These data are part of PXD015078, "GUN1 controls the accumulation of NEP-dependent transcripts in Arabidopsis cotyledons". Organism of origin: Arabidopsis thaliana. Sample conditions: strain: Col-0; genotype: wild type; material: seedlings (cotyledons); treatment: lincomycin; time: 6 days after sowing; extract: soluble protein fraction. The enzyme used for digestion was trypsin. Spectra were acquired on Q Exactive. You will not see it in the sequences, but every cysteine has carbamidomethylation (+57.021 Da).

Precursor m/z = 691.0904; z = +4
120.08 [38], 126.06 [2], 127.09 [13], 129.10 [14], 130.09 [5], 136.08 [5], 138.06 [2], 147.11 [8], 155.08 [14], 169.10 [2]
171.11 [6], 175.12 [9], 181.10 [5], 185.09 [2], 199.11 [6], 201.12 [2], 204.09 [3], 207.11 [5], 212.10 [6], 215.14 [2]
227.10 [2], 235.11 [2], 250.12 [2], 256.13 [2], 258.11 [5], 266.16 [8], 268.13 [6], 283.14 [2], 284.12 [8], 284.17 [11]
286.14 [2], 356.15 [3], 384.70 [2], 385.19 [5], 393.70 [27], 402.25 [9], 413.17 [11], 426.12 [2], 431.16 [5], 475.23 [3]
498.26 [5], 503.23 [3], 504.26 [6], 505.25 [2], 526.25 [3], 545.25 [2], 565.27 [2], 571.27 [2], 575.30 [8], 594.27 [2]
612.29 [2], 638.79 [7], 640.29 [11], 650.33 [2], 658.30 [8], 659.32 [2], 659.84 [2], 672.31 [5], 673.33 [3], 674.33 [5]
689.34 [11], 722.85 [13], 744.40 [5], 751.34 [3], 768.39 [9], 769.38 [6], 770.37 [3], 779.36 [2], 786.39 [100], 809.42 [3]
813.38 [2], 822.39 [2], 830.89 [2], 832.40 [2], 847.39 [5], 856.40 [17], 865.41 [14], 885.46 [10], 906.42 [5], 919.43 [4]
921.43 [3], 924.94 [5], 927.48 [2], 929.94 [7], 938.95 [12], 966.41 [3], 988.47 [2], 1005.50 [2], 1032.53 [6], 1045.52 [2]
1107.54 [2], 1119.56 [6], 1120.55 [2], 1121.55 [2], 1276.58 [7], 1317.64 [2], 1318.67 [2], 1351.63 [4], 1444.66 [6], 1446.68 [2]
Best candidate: GPEEISGPHKEDPAPTSFVPNAGYHK (99%)
Modifications: none
Molecular formula: C123H181N33O40
Mass error: +6.6 ppm
Backbone bonds with an ion: 16 of 25
Marked peaks: {"120.08": "imm. F", "127.09": "a2", "129.10": "y1-H2O", "130.09": "y1-NH3", "136.08": "imm. Y", "147.11": "y1", "155.08": "b2", "169.10": "internal PA", "171.11": "internal PT-CO", "181.10": "internal PT-H2O", "199.11": "internal PT", "201.12": "internal IS", "207.11": "internal SF-CO", "212.10": "internal PN", "227.10": "internal PE", "235.11": "internal SF", "256.13": "a3", "266.16": "y2-H2O", "268.13": "internal PTS-H2O", "283.14": "internal PNA", "284.12": "b3", "284.17": "y2", "286.14": "internal PTS", "356.15": "internal PEE", "385.19": "y7-NH3(2+)", "393.70": "y7(2+)", "413.17": "b4", "498.26": "a5", "503.23": "internal PNAGY", "504.26": "y4", "526.25": "b5", "575.30": "y5", "638.79": "b12(2+)", "640.29": "internal PNAGYH", "650.33": "y12-H2O(2+)", "659.32": "y12(2+)", "672.31": "y6-NH3", "689.34": "y6", "722.85": "b14(2+)", "769.38": "y7-NH3", "786.39": "y7", "813.38": "b16-NH3(2+)", "856.40": "b17-H2O(2+)", "865.41": "b17(2+)", "885.46": "y8", "929.94": "b18-H2O(2+)", "938.95": "b18(2+)", "988.47": "b19(2+)", "1032.53": "b10", "1119.56": "y10", "1120.55": "b22-H2O(2+)", "1276.58": "b12", "1317.64": "y12", "1444.66": "b14"}